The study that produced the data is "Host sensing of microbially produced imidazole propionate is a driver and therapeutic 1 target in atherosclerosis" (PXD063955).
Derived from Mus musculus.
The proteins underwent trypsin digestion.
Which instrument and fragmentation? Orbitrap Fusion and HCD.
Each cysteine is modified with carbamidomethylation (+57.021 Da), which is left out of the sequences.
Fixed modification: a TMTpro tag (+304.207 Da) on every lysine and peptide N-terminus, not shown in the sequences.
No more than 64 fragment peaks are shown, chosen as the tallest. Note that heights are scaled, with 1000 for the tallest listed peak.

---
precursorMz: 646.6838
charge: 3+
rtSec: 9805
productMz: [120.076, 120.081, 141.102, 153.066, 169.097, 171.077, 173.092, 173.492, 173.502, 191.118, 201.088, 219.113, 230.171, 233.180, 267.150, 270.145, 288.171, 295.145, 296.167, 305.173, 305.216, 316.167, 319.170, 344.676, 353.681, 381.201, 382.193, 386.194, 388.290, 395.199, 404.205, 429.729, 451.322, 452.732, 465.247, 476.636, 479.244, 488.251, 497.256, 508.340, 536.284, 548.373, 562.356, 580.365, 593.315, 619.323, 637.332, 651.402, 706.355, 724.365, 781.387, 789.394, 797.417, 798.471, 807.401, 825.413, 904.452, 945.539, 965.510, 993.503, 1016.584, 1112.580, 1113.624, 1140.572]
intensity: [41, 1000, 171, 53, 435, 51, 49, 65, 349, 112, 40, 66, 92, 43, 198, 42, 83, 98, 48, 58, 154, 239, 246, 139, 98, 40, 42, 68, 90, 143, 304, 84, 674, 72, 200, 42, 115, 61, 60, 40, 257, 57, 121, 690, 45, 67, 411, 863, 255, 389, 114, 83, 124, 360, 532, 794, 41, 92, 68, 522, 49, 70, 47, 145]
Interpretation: CATSTPAFFAEK (0.99)
Formula: C75[13C]14H138N16[15N]4O25S
Theoretical neutral mass: 1937.0214 Da
Precursor error: +4.2 ppm
Intensity explained: 77%
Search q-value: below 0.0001
Species: Mus musculus
What each peak is: 120.081 immonium F | 141.102 int(PA-CO) | 169.097 int(PA) | 173.092 int(AT) | 191.118 int(AF-CO) | 201.088 int(AE) | 219.113 int(AF) | 267.150 int(FF-CO) | 270.145 int(TPA) | 295.145 int(FF) | 305.216 whole tag | 316.167 int(PAF) | 451.322 y1 | 465.247 b1 | 536.284 b2 | 562.356 y2-H2O | 580.365 y2 | 619.323 b3-H2O | 637.332 b3 | 651.402 y3 | 706.355 b4-H2O | 724.365 b4 | 797.417 a5 | 798.471 y4 | 807.401 b5-H2O | 825.413 b5 | 904.452 b6-H2O | 945.539 y5 | 965.510 a7 | 993.503 b7 | 1016.584 y6 | 1112.580 a8 | 1113.624 y7 | 1140.572 b8